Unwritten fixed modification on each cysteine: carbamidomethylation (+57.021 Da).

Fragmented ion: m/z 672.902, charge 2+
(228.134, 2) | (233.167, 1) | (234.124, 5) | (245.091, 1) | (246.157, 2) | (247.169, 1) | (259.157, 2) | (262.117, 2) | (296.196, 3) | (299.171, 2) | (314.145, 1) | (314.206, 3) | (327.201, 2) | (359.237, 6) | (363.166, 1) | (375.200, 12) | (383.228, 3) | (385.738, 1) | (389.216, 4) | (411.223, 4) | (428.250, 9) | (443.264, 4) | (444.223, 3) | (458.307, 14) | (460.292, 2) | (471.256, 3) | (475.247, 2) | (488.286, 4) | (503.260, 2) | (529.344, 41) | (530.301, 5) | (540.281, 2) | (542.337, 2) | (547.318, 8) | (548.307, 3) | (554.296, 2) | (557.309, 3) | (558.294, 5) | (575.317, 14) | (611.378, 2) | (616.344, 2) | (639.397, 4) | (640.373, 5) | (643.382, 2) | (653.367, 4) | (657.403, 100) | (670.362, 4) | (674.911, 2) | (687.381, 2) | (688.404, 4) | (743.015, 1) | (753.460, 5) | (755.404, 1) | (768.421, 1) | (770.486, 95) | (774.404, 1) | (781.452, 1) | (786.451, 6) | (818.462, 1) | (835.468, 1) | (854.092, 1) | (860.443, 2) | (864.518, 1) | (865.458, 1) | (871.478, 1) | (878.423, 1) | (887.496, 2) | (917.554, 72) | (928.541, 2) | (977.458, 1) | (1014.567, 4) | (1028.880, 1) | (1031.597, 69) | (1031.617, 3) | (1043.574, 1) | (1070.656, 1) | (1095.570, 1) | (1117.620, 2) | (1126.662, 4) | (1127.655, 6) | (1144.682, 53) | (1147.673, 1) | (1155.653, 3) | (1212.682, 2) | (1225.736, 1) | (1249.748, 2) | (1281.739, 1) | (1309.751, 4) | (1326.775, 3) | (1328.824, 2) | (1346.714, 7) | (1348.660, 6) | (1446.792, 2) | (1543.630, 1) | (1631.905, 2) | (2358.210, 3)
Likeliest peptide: TVLNFLQAVLAR
ID confidence: 0.99
PTMs: none | Elemental formula: C62H105N17O16 | From protein: Protein MMS22-like (Mms22l, B1AUR6) | Location: 666-677 | Taxon: Mus musculus
Assigned peaks: 657.403 is y6 | 770.486 is y7 | 917.554 is y8 | 1031.597 is y9 | 1144.682 is y10 | 529.344 is y5 | 575.317 is b5 | 458.307 is y4 | 375.200 is internal-LNF | 428.250 is b4 | 547.318 is a5 | 1127.655 is y10-NH3 | 359.237 is y3 | 558.294 is b5-NH3 | 640.373 is y6-NH3 | 234.124 is internal-NF-CO | 753.460 is y7-NH3 | 411.223 is b4-NH3 | 1014.567 is y9-NH3 | 688.404 is b6 | 389.216 is internal-FLQ | 488.286 is internal-LNFL | 296.196 is b3-H2O | 314.206 is b3 | 557.309 is b5-H2O | 887.496 is b8 | 503.260 is internal-NFLQ | 262.117 is internal-NF | 327.201 is internal-VLN | 246.157 is y2 | 228.134 is internal-LN | 299.171 is internal-QAV

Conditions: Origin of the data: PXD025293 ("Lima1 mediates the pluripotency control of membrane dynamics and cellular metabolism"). Sample species: Mus musculus. Experimental condition: treatment: proximity-dependent biotinylation of Lima1 interactors; extract: anti-biotin antibody enrichment of biotinylated peptides. The protein sample was treated with trypsin for digestion. The instrument in this experiment was timsTOF Pro. Where isotope peaks gave a fragment's charge, it was converted to its singly charged m/z.